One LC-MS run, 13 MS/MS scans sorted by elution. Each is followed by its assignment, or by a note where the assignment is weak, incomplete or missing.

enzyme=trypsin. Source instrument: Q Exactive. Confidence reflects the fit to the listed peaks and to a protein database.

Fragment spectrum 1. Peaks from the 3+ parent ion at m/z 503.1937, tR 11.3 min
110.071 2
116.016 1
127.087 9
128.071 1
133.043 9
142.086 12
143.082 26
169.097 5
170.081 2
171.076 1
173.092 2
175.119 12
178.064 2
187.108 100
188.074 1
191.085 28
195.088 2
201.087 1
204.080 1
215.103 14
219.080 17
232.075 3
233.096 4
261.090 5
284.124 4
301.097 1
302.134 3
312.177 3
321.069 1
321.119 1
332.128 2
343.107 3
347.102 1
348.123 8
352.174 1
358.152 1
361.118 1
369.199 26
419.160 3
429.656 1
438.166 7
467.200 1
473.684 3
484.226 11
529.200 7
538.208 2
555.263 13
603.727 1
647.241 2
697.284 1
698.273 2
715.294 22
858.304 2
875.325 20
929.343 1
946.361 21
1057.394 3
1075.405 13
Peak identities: 110.071: imm. H | 133.043: imm. C(cam) | 173.092: int EA-28 | 175.119: y1 | 187.108: a2 | 191.085: int SM-28 | 195.088: int GH | 201.087: int EA | 204.080: int AC[Carbamidomethyl]-28 | 215.103: b2 | 219.080: int SM | 232.075: int AC[Carbamidomethyl] | 233.096: int ME-28 | 261.090: int ME | 284.124: b3-18 | 302.134: b3 | 312.177: y2 | 321.069: int C[Carbamidomethyl]C[Carbamidomethyl] | 332.128: int MEA | 343.107: int EAC[Carbamidomethyl]-18 | 347.102: int C[Carbamidomethyl]AD | 348.123: int SME | 352.174: y3-17 | 358.152: y6^2+ | 361.118: int EAC[Carbamidomethyl] | 369.199: y3 | 419.160: int SMEA | 429.656: y7-17^2+ | 438.166: y7^2+ | 467.200: y4-17 | 473.684: y8^2+ | 484.226: y4 | 529.200: y9-18^2+ | 538.208: y9^2+ | 555.263: y5 | 603.727: y10^2+ | 647.241: y11^2+ | 697.284: y6-18 | 698.273: y6-17 | 715.294: y6 | 858.304: y7-17 | 875.325: y7 | 929.343: y8-17 | 946.361: y8 | 1057.394: y9-18 | 1075.405: y9
Call: DVSMEAC[Carbamidomethyl]C[Carbamidomethyl]ADGHR (prob. 0.99)
Chemical formula: C56H90N20O23S3
Precursor mass error: -3.8 ppm
Share of listed intensity explained: 86%
Precursor neutral mass: 1506.559 Da
Cleavage: one end was not made by the enzyme

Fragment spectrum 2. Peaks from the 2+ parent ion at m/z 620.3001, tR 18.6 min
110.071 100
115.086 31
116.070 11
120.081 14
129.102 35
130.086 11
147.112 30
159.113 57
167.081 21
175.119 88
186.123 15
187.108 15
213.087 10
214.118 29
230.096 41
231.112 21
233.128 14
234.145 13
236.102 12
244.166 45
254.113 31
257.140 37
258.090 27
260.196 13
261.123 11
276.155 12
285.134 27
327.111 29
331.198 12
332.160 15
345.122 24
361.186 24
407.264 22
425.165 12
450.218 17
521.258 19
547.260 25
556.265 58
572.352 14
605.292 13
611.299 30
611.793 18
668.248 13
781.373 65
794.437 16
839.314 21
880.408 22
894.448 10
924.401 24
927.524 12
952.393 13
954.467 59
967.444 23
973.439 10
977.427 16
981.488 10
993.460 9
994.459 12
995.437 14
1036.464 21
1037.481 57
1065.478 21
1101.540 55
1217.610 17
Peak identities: 159.113: a2 | 175.119: y1 | 187.108: b2 | 425.165: b4 | 572.352: y5 | 611.299: precursor-18^2+ | 611.793: precursor-17^2+ | 668.248: b6 | 839.314: b8 | 924.401: a9 | 952.393: b9 | 1036.464: y9-17 | 1037.481: a10 | 1065.478: b10
Call: SVSENEGNLLR plus a sodium ion in place of a proton (+21.982 Da), site not determined (prob. 0.90)
Precursor neutral mass: 1238.586 Da

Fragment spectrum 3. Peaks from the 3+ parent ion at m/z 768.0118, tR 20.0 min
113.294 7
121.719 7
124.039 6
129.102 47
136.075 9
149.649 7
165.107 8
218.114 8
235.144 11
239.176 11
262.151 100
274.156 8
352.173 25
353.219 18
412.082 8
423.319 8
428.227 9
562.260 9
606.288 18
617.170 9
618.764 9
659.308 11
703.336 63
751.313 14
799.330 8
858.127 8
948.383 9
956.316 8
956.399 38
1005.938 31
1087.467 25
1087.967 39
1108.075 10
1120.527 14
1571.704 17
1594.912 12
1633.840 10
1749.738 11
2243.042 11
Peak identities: 136.075: imm. Y | 262.151: y2 | 274.156: b2-18 | 352.173: y7^2+ | 606.288: y6 | 703.336: y7 | 956.399: y18^2+ | 1005.938: y19^2+ | 1087.467: y20^2+ | 1087.967: y20^2+ iso1 | 1120.527: y12
Call: KYVYNYEAESSSGVPGTADSR and a sodium ion in place of a proton (+21.982 Da), position not fixed by the fragments (prob. 0.40)
Precursor neutral mass: 2301.014 Da

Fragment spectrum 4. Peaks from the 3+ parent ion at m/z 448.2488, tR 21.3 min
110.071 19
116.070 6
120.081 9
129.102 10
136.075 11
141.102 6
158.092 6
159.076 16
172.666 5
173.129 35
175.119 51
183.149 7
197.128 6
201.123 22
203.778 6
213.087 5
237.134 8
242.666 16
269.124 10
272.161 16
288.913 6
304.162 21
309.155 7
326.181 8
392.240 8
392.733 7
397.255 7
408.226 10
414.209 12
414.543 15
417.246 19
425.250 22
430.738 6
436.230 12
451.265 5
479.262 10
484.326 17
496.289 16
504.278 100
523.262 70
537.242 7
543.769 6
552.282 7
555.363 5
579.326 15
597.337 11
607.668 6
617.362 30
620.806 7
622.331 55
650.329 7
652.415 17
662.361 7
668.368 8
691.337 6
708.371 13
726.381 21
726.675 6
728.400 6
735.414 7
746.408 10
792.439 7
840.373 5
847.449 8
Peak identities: 158.092: y1-17 | 173.129: int IS-28 | 175.119: y1 | 201.123: int IS | 272.161: int VAT | 304.162: y2 | 309.155: b3-17 | 326.181: b3 | 397.255: a4 | 408.226: b4-17 | 417.246: y3 | 425.250: b4 | 479.262: b5-17 | 496.289: b5 | 504.278: y4 | 579.326: b6-18 | 597.337: b6 | 617.362: y5 | 708.371: b7-18 | 726.381: b7 | 728.400: y6-18 | 746.408: y6 | 847.449: y7
Call: [Delta:H(2)C(2)]-KGNVATEISIER (prob. 0.75)
Precursor neutral mass: 1341.725 Da

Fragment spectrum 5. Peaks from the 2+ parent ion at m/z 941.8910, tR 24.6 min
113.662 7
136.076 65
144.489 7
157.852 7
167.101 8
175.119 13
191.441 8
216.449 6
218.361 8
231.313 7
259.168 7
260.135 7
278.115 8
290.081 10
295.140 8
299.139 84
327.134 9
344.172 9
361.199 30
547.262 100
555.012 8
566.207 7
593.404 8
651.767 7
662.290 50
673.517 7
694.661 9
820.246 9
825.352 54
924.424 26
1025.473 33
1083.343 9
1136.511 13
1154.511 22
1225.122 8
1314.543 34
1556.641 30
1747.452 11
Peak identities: 136.076: imm. Y | 175.119: y1 | 278.115: int YGG | 290.081: int C[Carbamidomethyl]E | 299.139: a2 | 327.134: b2 | 344.172: y2-17 | 361.199: y2 | 547.262: y4 | 662.290: y5 | 825.352: y6 | 924.424: y7 | 1025.473: y8 | 1136.511: y9-18 | 1154.511: y9 | 1314.543: y10 | 1556.641: y13
Call: YYGGQC[Carbamidomethyl]ETVYN[Deamidated]GEWR (prob. 0.99)
Chemical formula: C83H111N21O28S
Precursor mass error: +2.5 ppm
Share of listed intensity explained: 78%
Protein's organism: Homo sapiens
Precursor neutral mass: 1881.767 Da

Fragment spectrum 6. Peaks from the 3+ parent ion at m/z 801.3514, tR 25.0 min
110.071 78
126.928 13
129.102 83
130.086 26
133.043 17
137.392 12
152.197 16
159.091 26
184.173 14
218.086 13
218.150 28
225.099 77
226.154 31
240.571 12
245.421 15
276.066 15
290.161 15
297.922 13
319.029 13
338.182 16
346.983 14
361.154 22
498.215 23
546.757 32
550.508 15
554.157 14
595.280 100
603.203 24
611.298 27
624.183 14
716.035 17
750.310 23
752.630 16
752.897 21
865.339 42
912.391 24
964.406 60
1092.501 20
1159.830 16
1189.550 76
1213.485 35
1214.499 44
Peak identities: 110.071: imm. H | 129.102: y1-18 | 130.086: y1-17 | 133.043: imm. C(cam) | 159.091: imm. W | 218.150: y2 | 225.099: b2 | 226.154: int PK | 276.066: int DC[Carbamidomethyl] | 338.182: b3 | 361.154: int SIC[Carbamidomethyl] | 498.215: b4 | 546.757: y9^2+ | 595.280: y10^2+ | 611.298: b5 | 750.310: y6 | 865.339: y7 | 912.391: b8 | 964.406: y8 | 1092.501: y9 | 1189.550: y10 | 1213.485: b10
Call: HSIC[Carbamidomethyl]IN[Deamidated]GEWDPKVDC[Carbamidomethyl]NEEAK (prob. 0.90)
Chemical formula: C100H152N28O37S2
Precursor mass error: +0.4 ppm
Share of listed intensity explained: 73%
Precursor neutral mass: 2401.032 Da

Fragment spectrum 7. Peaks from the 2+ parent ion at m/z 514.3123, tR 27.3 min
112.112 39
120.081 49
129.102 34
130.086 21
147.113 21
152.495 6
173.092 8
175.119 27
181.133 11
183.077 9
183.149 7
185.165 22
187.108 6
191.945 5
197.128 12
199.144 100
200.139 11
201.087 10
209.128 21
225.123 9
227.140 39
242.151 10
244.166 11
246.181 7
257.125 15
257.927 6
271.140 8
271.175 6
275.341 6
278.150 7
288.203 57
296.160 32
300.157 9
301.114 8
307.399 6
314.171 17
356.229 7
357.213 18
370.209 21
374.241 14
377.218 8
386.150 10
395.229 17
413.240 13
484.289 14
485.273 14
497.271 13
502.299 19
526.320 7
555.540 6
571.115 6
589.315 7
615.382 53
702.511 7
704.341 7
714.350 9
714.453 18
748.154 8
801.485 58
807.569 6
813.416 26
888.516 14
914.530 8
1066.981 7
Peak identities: 112.112: a1 | 129.102: y1-18 | 130.086: y1-17 | 147.113: y1 | 187.108: int SV | 199.144: a2 | 209.128: b2-18 | 227.140: b2 | 242.151: int LQ | 246.181: y2 | 257.125: int QQ | 296.160: b3-18 | 314.171: b3 | 356.229: y3-18 | 357.213: y3-17 | 370.209: int LQQ | 374.241: y3 | 395.229: b4-18 | 413.240: b4 | 484.289: y4-18 | 485.273: y4-17 | 502.299: y4 | 526.320: b5 | 615.382: y5 | 714.453: y6 | 801.485: y7 | 888.516: y8
Call: [Delta:H(2)C(2)]-LSSVLQQVK (prob. 0.90)
Precursor mass error: +2.6 ppm
Share of listed intensity explained: 60%
Precursor neutral mass: 1026.610 Da

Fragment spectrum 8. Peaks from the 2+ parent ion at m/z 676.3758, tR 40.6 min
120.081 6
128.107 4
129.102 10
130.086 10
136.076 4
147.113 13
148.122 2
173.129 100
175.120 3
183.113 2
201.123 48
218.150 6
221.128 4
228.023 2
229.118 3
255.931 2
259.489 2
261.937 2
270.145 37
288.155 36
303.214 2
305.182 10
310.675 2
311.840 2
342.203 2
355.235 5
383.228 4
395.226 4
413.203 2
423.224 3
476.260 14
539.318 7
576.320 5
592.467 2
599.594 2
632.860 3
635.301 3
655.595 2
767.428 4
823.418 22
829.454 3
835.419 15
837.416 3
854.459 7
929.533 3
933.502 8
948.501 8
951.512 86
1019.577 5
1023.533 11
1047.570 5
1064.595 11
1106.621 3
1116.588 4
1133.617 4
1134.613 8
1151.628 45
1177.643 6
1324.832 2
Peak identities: 129.102: y1-18 | 130.086: y1-17 | 147.113: y1 | 173.129: a2 | 183.113: b2-18 | 201.123: b2 | 218.150: y2 | 270.145: b3-18 | 288.155: b3 | 305.182: y3 | 383.228: b4-18 | 476.260: y9^2+ | 576.320: y11^2+ | 632.860: y12^2+ | 767.428: y7 | 835.419: b8 | 854.459: y8 | 933.502: y9-18 | 948.501: b9 | 951.512: y9 | 1019.577: a10 | 1047.570: b10 | 1064.595: y10 | 1116.588: b11-18 | 1133.617: y11-18 | 1151.628: y11
Call: SISLPSLDLVSAK plus a sodium ion in place of a proton (+21.982 Da), site not determined (prob. 0.90)
Precursor neutral mass: 1350.737 Da

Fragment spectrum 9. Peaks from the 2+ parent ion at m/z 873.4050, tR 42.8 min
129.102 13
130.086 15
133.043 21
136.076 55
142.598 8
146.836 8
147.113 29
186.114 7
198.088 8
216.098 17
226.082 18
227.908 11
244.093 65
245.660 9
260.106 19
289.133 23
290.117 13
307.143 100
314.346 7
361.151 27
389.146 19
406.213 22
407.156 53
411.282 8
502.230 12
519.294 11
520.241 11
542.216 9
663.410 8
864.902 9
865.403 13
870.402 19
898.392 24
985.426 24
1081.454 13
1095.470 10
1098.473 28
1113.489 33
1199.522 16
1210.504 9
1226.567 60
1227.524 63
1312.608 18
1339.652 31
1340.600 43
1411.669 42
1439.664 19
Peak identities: 129.102: y1-18 | 130.086: y1-17 | 133.043: imm. C(cam) | 136.076: imm. Y | 147.113: y1 | 216.098: a2 | 226.082: b2-18 | 244.093: b2 | 260.106: int VC[Carbamidomethyl] | 289.133: y2-18 | 290.117: y2-17 | 307.143: y2 | 389.146: b3-18 | 406.213: y3 | 407.156: b3 | 502.230: b4-18 | 519.294: y4 | 520.241: b4 | 870.402: y7 | 985.426: y8 | 1081.454: b9-17 | 1095.470: y9-18 | 1098.473: b9 | 1113.489: y9 | 1199.522: a10 | 1226.567: y10 | 1227.524: b10 | 1312.608: a11 | 1339.652: y11 | 1340.600: b11 | 1411.669: a12 | 1439.664: b12
Call: ENYLIQDAEEIVC[Carbamidomethyl]K with a sodium ion in place of a proton (+21.982 Da); the site is not settled (prob. 0.90)
Precursor neutral mass: 1744.795 Da

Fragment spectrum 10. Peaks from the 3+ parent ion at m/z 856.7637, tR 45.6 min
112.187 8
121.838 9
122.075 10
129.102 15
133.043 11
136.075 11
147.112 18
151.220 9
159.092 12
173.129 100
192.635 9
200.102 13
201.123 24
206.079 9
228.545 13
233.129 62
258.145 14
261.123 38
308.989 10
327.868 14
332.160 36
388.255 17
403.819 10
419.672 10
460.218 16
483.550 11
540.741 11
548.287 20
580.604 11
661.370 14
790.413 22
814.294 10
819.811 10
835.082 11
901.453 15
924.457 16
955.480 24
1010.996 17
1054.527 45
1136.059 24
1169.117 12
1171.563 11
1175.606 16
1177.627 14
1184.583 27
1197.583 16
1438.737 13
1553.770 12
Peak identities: 129.102: y1-18 | 133.043: imm. C(cam) | 136.075: imm. Y | 147.112: y1 | 173.129: a2 | 200.102: int AQ | 201.123: b2 | 233.129: int PY-28 | 258.145: y2-17 | 261.123: int PY | 332.160: int PYA | 388.255: y3 | 460.218: int PYAQ | 548.287: y4 | 661.370: y5 | 790.413: y6 | 901.453: y7-17 | 1054.527: y18^2+ | 1136.059: y19^2+ | 1175.606: y10 | 1184.583: y20^2+ | 1553.770: y13
Call: SLPYAQNIQDQLSGLQELC[Carbamidomethyl]LQK plus a sodium ion in place of a proton (+21.982 Da), site not determined (prob. 0.40)
Precursor neutral mass: 2567.269 Da

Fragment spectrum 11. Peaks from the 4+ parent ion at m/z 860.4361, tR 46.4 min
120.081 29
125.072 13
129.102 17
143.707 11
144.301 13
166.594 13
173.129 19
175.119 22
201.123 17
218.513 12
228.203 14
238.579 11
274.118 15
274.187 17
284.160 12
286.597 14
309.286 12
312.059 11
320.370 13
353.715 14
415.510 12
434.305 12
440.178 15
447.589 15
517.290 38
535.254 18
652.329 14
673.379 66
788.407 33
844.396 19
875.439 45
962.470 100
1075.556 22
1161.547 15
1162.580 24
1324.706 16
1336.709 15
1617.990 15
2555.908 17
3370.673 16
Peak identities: 120.081: imm. F | 173.129: int SL-28 | 175.119: y1 | 201.123: int SL | 274.187: y2 | 440.178: b5-18 | 517.290: y4 | 652.329: b7-18 | 673.379: y6 | 788.407: y7 | 875.439: y8 | 962.470: y9 | 1075.556: y10 | 1162.580: y11 | 1324.706: b13
Call: ESGPSLVKPSQTLSLTC[Carbamidomethyl]TVSGFSLSSN[Deamidated]GVGWVR (prob. 0.90)
Chemical formula: C149H240N40O51S
Precursor mass error: +0.5 ppm
Share of listed intensity explained: 58%
Precursor neutral mass: 3437.715 Da

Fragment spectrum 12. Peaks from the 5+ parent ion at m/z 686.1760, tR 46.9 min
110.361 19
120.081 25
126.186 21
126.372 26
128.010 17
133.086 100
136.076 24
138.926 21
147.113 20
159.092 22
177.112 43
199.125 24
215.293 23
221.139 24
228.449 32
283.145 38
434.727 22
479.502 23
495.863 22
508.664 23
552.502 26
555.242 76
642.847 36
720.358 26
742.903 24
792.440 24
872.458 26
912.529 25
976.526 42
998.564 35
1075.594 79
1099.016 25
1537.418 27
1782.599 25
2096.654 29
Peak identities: 120.081: imm. F | 136.076: imm. Y | 147.113: y1 | 283.145: a2 | 555.242: int PLNDD | 642.847: y13^2+ | 742.903: y15^2+ | 792.440: y16^2+ | 976.526: b8 | 998.564: y10 | 1075.594: b9
Call: YFLGRPIEVPLNDDLVVLSTGQSSGLATVHVK picked at isotope +2 (prob. 0.50) / YFLGRPIEVPLN[Deamidated]DDLVVLSTGQSSGLATVHVK picked at isotope +1 (prob. 0.05)
Precursor neutral mass: 3425.844 Da (M+2 peak)

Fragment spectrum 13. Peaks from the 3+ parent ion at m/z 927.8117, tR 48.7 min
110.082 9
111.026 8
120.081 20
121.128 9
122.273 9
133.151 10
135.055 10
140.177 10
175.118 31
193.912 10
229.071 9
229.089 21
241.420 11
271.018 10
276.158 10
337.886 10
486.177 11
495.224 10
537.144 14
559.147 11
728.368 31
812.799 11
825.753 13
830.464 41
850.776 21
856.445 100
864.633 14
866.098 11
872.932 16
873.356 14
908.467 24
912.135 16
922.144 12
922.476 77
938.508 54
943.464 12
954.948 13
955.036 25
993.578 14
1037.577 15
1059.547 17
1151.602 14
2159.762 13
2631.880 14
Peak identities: 120.081: imm. F | 175.118: y1 | 728.368: y6 | 872.932: b15^2+ | 873.356: b8 | 922.144: precursor-17^3+ | 922.476: b16^2+ | 938.508: y8 | 955.036: y16^2+ | 1037.577: y9 | 1151.602: y10
Call: VDFSLSSDRDFILLNVPIPQEQAR + a sodium ion in place of a proton (+21.982 Da) (site open) (prob. 0.40)
Precursor neutral mass: 2780.413 Da